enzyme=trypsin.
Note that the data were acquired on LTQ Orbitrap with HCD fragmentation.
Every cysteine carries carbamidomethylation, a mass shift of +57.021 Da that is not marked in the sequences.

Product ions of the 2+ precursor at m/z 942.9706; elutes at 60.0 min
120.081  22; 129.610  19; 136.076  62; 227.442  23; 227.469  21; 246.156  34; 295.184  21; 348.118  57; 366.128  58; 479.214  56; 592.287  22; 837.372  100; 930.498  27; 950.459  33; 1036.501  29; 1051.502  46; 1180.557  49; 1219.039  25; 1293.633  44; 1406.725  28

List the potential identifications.
DSYLILETLPSEYDAR - confident

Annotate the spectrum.
y7 (837.37), imm. Y (136.08), b3 (366.13), b3-H2O (348.12), b4 (479.21), y10 (1180.56), y9 (1051.50), y11 (1293.63), y2 (246.16), y8 (950.46), y12 (1406.73)